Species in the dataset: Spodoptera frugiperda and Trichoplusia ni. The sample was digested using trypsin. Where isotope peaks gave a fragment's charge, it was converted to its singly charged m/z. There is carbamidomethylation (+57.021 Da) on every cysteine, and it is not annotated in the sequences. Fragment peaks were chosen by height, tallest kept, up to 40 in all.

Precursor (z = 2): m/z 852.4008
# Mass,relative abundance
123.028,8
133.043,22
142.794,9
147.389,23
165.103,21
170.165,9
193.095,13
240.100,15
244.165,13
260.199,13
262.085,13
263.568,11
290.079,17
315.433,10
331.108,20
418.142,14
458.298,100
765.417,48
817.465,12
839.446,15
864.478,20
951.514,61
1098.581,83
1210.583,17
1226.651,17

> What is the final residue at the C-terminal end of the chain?
Lysine, written K.

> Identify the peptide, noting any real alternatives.
STCEQFSVSGYPTLK, 99%

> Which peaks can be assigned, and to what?
260.199 = y_2; 458.298 = y_4; 765.417 = y_7; 864.478 = y_8; 951.514 = y_9; 1098.581 = y_10; 1226.651 = y_11; 331.108 = b_3-H2O; 262.085 = int. TC; 290.079 = int. CE; 418.142 = int. CEQ; 133.043 = imm. C(cam)

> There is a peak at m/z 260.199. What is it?
The peak at m/z 260.199 is the ion y_2, which here means the last 2 residues (LK), charge 1+.

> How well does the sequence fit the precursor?
The computed m/z is 852.4009; the error is therefore -0.1 ppm.

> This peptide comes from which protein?
Protein disulfide-isomerase (LOC118272081, A0A9R0D8G2, Spodoptera frugiperda), residues 88 to 102; the same sequence is also encoded elsewhere (other genes: 2).

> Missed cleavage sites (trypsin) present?
No missed sites.